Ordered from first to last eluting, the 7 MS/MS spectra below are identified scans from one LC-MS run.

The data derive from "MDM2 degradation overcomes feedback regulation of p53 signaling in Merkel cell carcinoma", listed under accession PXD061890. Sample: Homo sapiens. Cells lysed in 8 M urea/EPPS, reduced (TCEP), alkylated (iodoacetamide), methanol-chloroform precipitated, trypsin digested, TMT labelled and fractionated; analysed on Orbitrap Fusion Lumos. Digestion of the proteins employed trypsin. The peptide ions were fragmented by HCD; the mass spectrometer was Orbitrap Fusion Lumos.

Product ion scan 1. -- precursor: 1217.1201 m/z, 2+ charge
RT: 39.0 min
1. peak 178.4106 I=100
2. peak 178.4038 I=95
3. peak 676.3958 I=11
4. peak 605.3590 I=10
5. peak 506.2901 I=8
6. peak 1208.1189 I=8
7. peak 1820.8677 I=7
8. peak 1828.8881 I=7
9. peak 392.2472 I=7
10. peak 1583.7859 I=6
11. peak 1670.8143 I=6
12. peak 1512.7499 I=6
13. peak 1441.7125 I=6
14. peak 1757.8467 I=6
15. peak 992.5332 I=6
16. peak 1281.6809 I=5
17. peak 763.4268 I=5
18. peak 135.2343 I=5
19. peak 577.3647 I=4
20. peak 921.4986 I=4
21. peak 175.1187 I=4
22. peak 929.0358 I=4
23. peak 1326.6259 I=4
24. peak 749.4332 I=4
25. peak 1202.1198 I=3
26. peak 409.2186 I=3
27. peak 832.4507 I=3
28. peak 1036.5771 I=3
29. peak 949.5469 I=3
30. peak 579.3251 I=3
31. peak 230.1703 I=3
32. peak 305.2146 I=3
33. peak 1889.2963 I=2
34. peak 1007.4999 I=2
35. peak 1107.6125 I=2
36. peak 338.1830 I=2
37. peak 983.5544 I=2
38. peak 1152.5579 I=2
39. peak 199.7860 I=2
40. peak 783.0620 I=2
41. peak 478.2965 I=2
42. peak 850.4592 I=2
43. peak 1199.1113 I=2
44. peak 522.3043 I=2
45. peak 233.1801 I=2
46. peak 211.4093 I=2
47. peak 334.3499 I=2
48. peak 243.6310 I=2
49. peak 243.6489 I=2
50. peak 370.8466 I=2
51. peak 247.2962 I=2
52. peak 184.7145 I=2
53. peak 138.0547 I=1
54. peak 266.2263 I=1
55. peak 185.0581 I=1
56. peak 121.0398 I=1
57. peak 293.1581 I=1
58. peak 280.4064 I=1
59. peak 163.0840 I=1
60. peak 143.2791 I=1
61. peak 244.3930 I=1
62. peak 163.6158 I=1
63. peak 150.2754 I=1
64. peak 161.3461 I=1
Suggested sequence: (tmtpro)-SNVASSAAC(cam)SSASSLGLGLAYR
Confidence: 99%
Matched intensity: 36%
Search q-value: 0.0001
Taxon: Homo sapiens
Residues whose order the peaks leave open: S14-L15, G16-L17
Annotated peaks:
175.12 y1
338.18 y2
409.22 y3
522.30 y4
579.33 y5
749.43 y7
949.55 y9
1036.58 y10
1107.61 y11
1281.68 y13
1441.71 y14
1512.75 y15
1583.79 y16
1670.81 y17
1757.85 y18
1828.89 y19
392.25 b1
506.29 b2
605.36 b3
676.40 b4
763.43 b5
850.46 b6
921.50 b7
992.53 b8
1152.56 b9
1326.63 b11
832.45 b6-H2O
478.30 a2
577.36 a3
1208.12 prec-H2O(2+)
305.21 whole tag

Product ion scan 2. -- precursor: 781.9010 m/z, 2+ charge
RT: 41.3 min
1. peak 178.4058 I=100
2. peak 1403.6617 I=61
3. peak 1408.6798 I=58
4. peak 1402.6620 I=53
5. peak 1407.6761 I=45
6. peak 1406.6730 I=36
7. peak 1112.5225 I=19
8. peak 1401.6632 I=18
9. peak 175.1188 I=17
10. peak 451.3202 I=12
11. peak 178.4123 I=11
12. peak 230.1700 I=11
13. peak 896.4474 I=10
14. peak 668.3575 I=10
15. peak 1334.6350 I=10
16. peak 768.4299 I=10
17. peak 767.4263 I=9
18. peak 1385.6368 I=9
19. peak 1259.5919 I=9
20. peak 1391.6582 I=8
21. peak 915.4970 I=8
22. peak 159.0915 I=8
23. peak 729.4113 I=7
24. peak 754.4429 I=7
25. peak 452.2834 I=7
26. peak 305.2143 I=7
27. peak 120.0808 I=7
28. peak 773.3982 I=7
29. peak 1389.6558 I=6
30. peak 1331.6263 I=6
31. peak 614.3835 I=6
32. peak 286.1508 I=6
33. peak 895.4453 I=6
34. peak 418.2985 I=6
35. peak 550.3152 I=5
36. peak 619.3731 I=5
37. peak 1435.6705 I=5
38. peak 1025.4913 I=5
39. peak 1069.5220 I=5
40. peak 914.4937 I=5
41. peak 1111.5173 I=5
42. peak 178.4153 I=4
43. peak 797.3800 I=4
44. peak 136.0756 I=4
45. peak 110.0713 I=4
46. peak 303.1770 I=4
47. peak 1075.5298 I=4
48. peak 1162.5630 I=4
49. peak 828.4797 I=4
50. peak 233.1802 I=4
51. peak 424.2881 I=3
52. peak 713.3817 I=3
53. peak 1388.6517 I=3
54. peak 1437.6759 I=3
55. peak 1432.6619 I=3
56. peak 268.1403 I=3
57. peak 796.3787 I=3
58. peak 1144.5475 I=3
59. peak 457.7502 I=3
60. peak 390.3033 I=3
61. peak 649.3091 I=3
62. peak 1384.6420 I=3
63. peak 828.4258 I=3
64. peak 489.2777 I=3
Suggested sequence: (tmtpro)-FSEVFC(cam)SVQR
Confidence: 90%
Matched intensity: 13%
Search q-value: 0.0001
Taxon: Homo sapiens
Residues whose order the peaks leave open: S2-E3, S7-V8
Annotated peaks:
175.12 y1
303.18 y2
489.28 y4
649.31 y5
796.38 y6
895.45 y7
1111.52 y9
452.28 b1
668.36 b3
767.43 b4
914.49 b5
286.15 y2-NH3
424.29 a1
120.08 imm F
305.21 whole tag

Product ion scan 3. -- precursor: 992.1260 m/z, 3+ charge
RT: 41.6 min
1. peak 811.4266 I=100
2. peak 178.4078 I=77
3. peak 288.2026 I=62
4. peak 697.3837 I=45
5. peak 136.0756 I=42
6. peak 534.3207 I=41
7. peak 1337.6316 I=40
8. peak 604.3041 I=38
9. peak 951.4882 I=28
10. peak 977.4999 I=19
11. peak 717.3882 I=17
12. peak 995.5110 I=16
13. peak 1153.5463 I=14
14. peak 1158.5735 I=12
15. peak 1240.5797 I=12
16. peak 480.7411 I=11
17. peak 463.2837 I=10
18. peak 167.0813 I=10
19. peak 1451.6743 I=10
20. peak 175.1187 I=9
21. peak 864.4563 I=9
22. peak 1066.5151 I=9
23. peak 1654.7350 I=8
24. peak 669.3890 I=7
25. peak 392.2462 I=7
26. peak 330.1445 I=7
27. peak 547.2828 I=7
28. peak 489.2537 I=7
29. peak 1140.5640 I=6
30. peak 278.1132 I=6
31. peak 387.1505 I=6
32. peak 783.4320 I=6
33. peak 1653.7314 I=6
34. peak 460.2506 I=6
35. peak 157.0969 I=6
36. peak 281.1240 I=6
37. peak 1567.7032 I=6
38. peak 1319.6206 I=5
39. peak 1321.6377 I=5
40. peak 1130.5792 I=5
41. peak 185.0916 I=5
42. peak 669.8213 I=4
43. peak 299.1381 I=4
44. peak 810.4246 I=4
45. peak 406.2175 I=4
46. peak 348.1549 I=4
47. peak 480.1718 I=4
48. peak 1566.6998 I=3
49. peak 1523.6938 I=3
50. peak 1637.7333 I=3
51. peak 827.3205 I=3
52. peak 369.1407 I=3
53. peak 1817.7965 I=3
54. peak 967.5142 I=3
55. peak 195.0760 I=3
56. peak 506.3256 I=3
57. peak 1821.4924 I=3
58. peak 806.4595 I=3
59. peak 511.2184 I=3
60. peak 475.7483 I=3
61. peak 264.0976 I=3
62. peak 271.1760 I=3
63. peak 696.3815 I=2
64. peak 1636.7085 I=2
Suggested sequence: (tmtpro)-SAAYNPSYYSDNPSSDSFLGSGDLR
Confidence: 99%
Matched intensity: 83%
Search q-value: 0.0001
Taxon: Homo sapiens
Residues whose order the peaks leave open: P6-S7, G22-D23
Annotated peaks:
175.12 y1
288.20 y2
460.25 y4
547.28 y5
604.30 y6
717.39 y7
864.46 y8
951.49 y9
1066.52 y10
1153.55 y11
1240.58 y12
1337.63 y13
1451.67 y14
1566.70 y15
1653.73 y16
392.25 b1
463.28 b2
534.32 b3
697.38 b4
811.43 b5
995.51 b7
1158.57 b8
1321.64 b9
1523.69 b11
1637.73 b12
271.18 y2-NH3
1319.62 y13-H2O
1636.71 y16-NH3
977.50 b7-H2O
1140.56 b8-H2O
506.33 a3
669.39 a4
783.43 a5
967.51 a7
1130.58 a8
157.10 internal PS-CO
167.08 internal PS-H2O
185.09 internal PS
278.11 internal YN
330.14 internal PSY-H2O
348.15 internal PSY
387.15 internal PSSD
480.17 internal YSDN
511.22 internal PSYY
136.08 imm Y
1567.70 y15 iso1
1654.74 y16 iso1

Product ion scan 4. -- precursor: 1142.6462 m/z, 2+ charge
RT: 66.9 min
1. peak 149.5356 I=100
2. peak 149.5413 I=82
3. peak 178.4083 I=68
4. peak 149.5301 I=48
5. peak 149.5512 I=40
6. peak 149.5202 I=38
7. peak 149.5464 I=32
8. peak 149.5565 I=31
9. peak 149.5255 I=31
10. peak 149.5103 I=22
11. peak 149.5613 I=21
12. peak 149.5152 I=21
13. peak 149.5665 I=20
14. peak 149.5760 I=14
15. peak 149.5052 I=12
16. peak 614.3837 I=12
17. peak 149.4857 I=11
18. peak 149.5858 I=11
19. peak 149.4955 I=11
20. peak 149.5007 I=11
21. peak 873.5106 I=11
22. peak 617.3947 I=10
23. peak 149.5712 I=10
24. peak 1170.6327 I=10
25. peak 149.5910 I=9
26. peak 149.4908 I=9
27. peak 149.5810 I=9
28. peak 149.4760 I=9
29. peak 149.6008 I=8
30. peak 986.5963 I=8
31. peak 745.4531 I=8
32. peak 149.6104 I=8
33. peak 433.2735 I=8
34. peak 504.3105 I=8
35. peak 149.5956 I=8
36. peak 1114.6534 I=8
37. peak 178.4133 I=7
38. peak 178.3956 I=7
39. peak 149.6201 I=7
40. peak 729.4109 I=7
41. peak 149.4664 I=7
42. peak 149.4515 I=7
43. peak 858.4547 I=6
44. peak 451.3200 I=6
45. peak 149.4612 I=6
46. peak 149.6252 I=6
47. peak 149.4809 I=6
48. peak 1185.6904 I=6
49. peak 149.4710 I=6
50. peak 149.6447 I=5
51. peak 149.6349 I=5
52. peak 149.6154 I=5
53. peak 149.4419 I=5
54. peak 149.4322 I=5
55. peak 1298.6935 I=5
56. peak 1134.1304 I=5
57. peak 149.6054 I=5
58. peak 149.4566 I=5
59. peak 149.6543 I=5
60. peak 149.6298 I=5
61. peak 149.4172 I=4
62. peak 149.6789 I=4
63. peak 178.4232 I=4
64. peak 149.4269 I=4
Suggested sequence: (tmtpro)-QALQQLQAQLEDYK(tmtpro)
Confidence: 90%
Matched intensity: 13%
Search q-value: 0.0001
Taxon: Homo sapiens
Residues whose order the peaks leave open: Q9-L10
Annotated peaks:
451.32 y1
614.38 y2
729.41 y3
858.45 y4
1170.63 y7
1298.69 y8
433.27 b1
504.31 b2
617.39 b3
745.45 b4
873.51 b5
986.60 b6
1114.65 b7
1185.69 b8
1134.13 prec-NH3(2+)

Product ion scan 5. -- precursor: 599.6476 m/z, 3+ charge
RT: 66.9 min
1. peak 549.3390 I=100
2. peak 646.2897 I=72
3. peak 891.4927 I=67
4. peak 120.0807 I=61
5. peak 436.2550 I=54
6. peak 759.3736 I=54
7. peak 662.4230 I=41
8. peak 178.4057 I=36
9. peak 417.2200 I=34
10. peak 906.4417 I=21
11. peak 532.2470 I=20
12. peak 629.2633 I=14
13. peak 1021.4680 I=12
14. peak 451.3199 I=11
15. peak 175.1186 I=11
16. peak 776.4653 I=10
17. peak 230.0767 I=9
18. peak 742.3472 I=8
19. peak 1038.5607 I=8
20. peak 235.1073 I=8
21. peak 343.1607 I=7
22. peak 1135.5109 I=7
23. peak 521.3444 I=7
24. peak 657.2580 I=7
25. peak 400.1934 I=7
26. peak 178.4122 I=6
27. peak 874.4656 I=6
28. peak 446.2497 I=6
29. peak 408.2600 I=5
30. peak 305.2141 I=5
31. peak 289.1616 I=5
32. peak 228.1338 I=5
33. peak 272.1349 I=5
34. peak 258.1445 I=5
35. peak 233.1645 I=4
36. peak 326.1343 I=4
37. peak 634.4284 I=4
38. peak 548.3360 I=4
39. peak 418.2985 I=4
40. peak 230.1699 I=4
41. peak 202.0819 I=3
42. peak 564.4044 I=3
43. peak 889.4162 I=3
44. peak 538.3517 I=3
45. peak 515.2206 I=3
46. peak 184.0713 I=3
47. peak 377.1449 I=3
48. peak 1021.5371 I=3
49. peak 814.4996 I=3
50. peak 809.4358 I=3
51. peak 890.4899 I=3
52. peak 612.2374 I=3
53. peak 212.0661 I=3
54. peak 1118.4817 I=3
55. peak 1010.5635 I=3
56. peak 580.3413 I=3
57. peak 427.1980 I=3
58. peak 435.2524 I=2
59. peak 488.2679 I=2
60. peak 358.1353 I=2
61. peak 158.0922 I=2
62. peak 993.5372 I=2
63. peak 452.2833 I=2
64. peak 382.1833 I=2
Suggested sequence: (tmtpro)-MLLNDFLNDQNR
Confidence: 99%
Matched intensity: 83%
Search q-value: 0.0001
Taxon: Homo sapiens
Residues whose order the peaks leave open: none
Annotated peaks:
175.12 y1
289.16 y2
417.22 y3
532.25 y4
646.29 y5
759.37 y6
906.44 y7
1021.47 y8
1135.51 y9
436.26 b1
549.34 b2
662.42 b3
776.47 b4
891.49 b5
1038.56 b6
158.09 y1-NH3
272.13 y2-NH3
400.19 y3-NH3
515.22 y4-NH3
629.26 y5-NH3
742.35 y6-NH3
889.42 y7-NH3
1118.48 y9-NH3
874.47 b5-NH3
1021.54 b6-NH3
408.26 a1
521.34 a2
634.43 a3
1010.56 a6
202.08 internal ND-CO
228.13 internal LN
230.08 internal ND
343.16 internal LND
358.14 internal NDQ
377.14 internal NDF
120.08 imm F
305.21 whole tag

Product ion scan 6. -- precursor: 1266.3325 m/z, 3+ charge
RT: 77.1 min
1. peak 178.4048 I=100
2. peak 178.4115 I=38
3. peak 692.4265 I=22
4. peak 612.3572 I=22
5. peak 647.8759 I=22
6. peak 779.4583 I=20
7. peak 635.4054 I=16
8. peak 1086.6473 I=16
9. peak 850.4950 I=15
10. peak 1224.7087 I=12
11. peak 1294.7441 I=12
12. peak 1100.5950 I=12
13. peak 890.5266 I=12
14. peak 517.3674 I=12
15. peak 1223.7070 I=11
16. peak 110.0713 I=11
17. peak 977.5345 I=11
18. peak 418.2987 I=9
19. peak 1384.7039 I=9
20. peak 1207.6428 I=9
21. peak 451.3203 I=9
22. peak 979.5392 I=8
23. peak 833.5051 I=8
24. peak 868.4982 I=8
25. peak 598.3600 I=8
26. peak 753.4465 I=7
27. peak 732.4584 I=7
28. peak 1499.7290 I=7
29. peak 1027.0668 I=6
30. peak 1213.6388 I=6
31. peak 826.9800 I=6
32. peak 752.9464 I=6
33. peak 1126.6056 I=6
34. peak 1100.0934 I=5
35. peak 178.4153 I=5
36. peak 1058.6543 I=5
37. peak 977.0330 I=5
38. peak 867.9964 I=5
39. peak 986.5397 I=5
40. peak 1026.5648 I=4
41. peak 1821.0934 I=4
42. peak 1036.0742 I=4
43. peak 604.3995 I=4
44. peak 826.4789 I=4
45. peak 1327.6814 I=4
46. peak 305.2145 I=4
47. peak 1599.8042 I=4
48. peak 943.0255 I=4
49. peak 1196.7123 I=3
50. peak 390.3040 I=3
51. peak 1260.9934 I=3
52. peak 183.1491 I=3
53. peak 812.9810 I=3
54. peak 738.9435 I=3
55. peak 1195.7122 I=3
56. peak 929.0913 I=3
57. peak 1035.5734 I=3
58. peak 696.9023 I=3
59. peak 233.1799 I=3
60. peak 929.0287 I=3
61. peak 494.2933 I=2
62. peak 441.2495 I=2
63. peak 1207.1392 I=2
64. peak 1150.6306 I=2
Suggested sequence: (tmtpro)-LVSQTGPVHAPIFTMSVEVDGNSFEASGPSK(tmtpro)
Confidence: 99%
Matched intensity: 65%
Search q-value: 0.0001
Taxon: Homo sapiens
Residues whose order the peaks leave open: P7-V8, P11-I12, T14-V17, P29-S30
Annotated peaks:
451.32 y1
635.41 y3
692.43 y4
779.46 y5
850.50 y6
979.54 y7
1126.61 y8
1213.64 y9
1327.68 y10
1384.70 y11
1499.73 y12
418.30 b1
517.37 b2
604.40 b3
732.46 b4
833.51 b5
890.53 b6
1086.65 b8
1223.71 b9
612.36 b9(2+)
1294.74 b10
647.88 b10(2+)
752.95 b12(2+)
826.48 b13(2+)
1035.57 b17(2+)
1100.09 b18(2+)
1207.14 b20(2+)
868.00 b14-H2O(2+)
977.03 b16-H2O(2+)
977.53 b16-NH3(2+)
1026.56 b17-H2O(2+)
1027.07 b17-NH3(2+)
390.30 a1
1058.65 a8
1195.71 a9
110.07 imm H
305.21 whole tag
753.45 b12(2+) iso1
826.98 b13(2+) iso1
868.50 b14-H2O(2+) iso1
1036.07 b17(2+) iso1
1100.60 b18(2+) iso1
1196.71 a9 iso1
1224.71 b9 iso1

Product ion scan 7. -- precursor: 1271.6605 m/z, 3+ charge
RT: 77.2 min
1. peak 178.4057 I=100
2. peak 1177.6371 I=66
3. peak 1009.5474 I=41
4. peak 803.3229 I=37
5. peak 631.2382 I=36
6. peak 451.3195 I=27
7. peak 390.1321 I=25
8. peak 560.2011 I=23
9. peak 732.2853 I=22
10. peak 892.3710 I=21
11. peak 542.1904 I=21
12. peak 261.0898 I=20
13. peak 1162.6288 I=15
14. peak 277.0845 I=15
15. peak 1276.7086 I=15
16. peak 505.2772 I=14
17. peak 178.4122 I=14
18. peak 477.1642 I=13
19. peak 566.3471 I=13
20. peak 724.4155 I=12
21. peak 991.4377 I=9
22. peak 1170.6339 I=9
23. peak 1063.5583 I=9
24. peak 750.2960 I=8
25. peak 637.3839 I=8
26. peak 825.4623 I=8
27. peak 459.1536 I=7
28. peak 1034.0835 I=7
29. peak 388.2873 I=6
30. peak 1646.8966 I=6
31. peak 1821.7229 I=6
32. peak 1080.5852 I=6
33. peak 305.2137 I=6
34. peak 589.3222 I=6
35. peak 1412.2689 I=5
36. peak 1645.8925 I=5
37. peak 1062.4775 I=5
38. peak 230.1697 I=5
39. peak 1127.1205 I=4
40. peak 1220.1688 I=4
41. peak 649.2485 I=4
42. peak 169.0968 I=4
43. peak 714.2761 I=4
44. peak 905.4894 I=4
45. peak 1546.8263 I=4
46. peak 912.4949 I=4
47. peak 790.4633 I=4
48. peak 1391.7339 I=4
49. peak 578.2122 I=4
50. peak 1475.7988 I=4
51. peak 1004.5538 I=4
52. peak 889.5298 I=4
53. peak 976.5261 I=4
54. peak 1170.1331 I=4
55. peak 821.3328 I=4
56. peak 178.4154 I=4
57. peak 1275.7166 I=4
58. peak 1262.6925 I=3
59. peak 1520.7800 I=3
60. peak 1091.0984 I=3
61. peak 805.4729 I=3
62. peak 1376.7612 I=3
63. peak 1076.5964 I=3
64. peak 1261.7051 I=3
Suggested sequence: (ac)-AM(ox)ESTATAAVAAELVSADK(tmtpro)IEDVPAPSTSADK(tmtpro)
Confidence: 99%
Matched intensity: 67%
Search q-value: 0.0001
Taxon: Homo sapiens
Residues whose order the peaks leave open: A1-M2, A12-V15, S16-A17, D18-I20
Annotated peaks:
451.32 y1
566.35 y2
637.38 y3
724.42 y4
825.46 y5
912.49 y6
1009.55 y7
505.28 y7(2+)
1080.59 y8
1177.64 y9
589.32 y9(2+)
1276.71 y10
1391.73 y11
1520.78 y12
1091.10 y15(2+)
1170.13 y17(2+)
261.09 b2
390.13 b3
477.16 b4
578.21 b5
649.25 b6
750.30 b7
821.33 b8
892.37 b9
991.44 b10
1062.48 b11
1063.56 y8-NH3
459.15 b4-H2O
560.20 b5-H2O
631.24 b6-H2O
732.29 b7-H2O
803.32 b8-H2O
169.10 internal PA
277.08 internal M(ox)E
790.46 internal DK(tmtpro)IE
305.21 whole tag
1170.63 y17(2+) iso1